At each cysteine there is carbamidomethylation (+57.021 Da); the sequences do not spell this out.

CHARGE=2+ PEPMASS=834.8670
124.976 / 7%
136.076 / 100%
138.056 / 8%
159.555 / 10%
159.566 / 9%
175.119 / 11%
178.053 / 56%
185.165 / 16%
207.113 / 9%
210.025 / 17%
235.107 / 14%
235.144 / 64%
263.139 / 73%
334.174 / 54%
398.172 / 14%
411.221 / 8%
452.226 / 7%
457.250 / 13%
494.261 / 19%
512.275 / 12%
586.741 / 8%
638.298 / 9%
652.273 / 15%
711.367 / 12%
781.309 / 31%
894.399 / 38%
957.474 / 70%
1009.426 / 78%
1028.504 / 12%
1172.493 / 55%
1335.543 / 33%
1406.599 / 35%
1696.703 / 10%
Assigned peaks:
mz,ion
136.076,imm Y
175.119,y1
207.113,internal-YA-28
235.107,internal-YA
235.144,a2
263.139,b2
334.174,b3
398.172,internal-YAY
586.741,y9^2
652.273,y5
781.309,y6
894.399,y7
1009.426,y8
1172.493,y9
1335.543,y10
1406.599,y11
Call: VYAYYN[Deamidated]LEESCTR - 99%
Formula: C73H105N17O26S
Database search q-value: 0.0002
Protein's organism: Homo sapiens
Order taken from the database: V1-Y2, E9-T12

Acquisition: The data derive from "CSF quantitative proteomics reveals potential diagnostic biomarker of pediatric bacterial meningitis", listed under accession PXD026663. The biological source of the sample is Homo sapiens. Digestion was done with trypsin. Instrument used: Q Exactive. Fragments with a clear isotope pattern were recalculated as singly charged ions.